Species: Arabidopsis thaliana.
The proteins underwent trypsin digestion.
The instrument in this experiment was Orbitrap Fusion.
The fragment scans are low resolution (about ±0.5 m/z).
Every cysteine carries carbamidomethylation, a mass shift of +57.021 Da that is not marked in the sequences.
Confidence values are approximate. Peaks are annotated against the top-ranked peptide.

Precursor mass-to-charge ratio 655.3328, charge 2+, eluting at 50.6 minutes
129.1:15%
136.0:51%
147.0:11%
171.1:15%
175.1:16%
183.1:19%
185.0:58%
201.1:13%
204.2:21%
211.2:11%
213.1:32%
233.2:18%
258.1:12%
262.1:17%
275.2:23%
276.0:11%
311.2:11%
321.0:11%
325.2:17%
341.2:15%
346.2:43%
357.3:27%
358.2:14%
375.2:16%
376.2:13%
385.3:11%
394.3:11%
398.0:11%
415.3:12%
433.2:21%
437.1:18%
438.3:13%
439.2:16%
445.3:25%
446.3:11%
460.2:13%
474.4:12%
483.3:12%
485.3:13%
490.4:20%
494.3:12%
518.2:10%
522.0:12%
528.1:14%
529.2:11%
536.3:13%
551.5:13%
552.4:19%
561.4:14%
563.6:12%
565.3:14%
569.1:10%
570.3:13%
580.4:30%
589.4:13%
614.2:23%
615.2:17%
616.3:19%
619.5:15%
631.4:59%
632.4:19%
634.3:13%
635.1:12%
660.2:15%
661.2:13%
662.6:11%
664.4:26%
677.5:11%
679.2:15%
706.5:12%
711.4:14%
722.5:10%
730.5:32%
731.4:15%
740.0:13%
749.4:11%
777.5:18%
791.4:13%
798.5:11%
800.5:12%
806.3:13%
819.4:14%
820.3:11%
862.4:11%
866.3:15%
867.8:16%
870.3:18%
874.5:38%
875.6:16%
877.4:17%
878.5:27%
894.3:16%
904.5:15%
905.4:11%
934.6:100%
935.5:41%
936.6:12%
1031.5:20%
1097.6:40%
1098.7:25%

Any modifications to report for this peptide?
Negative.

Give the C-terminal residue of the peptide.
Lysine [K].

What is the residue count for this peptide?
12 residues.

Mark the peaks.
204.2 → y2
275.2 → y3
346.2 → y4
445.3 → y5
631.4 → y6
730.5 → y7
934.6 → y9
1097.6 → y10
213.1 → b2
376.2 → b3
433.2 → b4
580.4 → b5
415.3 → b4-H2O
185.0 → a2
136.0 → Y immonium
632.4 → y6+i
731.4 → y7+i
935.5 → y9+i
1098.7 → y10+i

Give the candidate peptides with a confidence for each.
DPYGFVWVAAGK
Estimated probability: 99%

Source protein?
Protein disulfide-isomerase like 2-2 (PDIL2-2, Q9MAU6), residues 334 to 345 (shared; other genes: 3).